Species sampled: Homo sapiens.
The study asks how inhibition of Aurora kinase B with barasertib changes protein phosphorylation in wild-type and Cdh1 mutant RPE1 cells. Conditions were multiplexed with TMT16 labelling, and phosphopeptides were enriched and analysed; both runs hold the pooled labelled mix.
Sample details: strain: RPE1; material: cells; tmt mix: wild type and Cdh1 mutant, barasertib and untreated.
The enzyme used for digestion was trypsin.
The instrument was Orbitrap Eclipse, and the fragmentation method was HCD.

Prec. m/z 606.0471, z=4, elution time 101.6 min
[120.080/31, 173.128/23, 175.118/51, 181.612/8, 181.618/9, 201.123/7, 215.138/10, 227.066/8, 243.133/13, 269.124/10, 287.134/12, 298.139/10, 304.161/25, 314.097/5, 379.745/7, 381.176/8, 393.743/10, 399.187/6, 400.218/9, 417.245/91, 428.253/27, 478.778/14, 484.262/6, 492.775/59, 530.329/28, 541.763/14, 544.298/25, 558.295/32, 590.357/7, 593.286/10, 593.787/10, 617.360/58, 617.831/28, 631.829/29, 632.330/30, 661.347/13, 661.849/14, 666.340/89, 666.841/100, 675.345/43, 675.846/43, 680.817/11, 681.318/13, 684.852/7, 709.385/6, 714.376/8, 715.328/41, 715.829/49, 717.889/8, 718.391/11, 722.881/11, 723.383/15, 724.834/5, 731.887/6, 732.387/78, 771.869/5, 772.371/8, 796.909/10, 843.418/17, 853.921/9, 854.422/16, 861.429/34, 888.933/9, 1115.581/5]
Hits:
1) (+304.21)-ERPVS(+79.97)EMFSLEDSIIER (high, 99%)
Mods: a TMTpro tag on the N-terminus and phosphorylation on S5 | Monoisotopic mass: 2420.1619 Da | Error: -1.1 ppm | Explained intensity: 67% | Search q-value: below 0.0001 | Protein: Tyrosine-protein phosphatase non-receptor type 14 (PTPN14, Q15678) | Protein positions: 827-843 | Protein's organism: Homo sapiens
Annotation: imm F = 120.080, int(SL-CO) = 173.128, y1 = 175.118, int(SL) = 201.123, int(LE-CO) = 215.138, int(LE) = 243.133, y2-NH3 = 287.134, y2 = 304.161, b4 2+ = 393.743, y3-NH3 = 400.218, y3 = 417.245, b5-H3PO4 2+ = 428.253, b6-H3PO4 2+ = 492.775, y4 = 530.329, b6 2+ = 541.763, b7-H3PO4 2+ = 558.295, b2 = 590.357, y5 = 617.360, b8-H3PO4 2+ = 631.829, b8-H3PO4 2+ 13C = 632.330, b9-H3PO4 2+ = 675.345, b9-H3PO4 2+ 13C = 675.846, b8 2+ = 680.817, b8 2+ 13C = 681.318, y6-H2O = 714.376, b9-H2O 2+ = 715.328, b9-H2O 2+ 13C = 715.829, b10-H3PO4 2+ = 731.887, y6 = 732.387, b10-H2O 2+ = 771.869, b10-H2O 2+ 13C = 772.371, y7-H2O = 843.418, b12-H3PO4 2+ = 853.921, b12-H3PO4 2+ 13C = 854.422, y7 = 861.429, b7-H3PO4 = 1115.581